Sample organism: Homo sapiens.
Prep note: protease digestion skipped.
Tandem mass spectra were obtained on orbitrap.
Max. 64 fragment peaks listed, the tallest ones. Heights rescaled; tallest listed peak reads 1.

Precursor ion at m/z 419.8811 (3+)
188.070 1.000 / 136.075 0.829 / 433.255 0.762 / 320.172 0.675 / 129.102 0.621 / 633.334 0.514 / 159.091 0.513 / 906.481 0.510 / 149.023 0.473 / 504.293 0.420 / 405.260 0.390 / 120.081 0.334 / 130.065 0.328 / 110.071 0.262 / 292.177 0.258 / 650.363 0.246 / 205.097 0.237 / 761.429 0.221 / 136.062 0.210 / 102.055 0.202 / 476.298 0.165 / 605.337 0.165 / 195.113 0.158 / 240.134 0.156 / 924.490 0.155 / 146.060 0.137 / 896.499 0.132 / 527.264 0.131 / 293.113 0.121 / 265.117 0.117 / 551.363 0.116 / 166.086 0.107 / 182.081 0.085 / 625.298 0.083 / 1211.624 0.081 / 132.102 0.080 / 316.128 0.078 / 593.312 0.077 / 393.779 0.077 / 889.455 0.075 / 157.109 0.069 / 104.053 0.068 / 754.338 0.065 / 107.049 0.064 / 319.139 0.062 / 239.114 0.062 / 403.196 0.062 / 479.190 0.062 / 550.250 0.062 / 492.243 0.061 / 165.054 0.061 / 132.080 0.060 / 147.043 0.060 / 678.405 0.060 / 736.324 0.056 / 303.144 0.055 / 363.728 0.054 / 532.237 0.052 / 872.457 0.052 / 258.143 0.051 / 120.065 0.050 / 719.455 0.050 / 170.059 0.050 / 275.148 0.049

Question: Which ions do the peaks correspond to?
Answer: 205.097 = y1+ +W; 625.298 = y4+ +KYE; 754.338 = y5+ +E; 320.172 = b2+ +RY; 433.255 = b3+ +L; 504.293 = b4+ +A; 633.334 = b5+ +E; 761.429 = b6+ +K; 924.490 = b7+ +Y; 316.128 = y2-H2O+; 479.190 = y3-H2O+; 736.324 = y5-H2O+; 303.144 = b2-NH3+; 906.481 = b7-H2O+; 292.177 = a2+; 405.260 = a3+; 476.298 = a4+; 605.337 = a5+; 896.499 = a7+; 240.134 = internal EK-H2O; 258.143 = internal EK; 265.117 = internal YE-CO; 293.113 = internal YE; 492.243 = internal AEKY; 550.250 = internal EKYE; 102.055 = imm E; 136.075 = imm Y; 159.091 = imm W

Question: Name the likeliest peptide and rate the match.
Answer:
1. RYLAEKYEW, 99%

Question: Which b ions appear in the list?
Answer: b2, b3, b4, b5, b6 and b7.

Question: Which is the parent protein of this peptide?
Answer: Elongation factor 2 (EEF2, P13639), residues 633 to 641.

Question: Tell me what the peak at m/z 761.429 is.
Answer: Assignment for m/z 761.429: b6+, i.e. the first 6 residues (RYLAEK), charge 1+.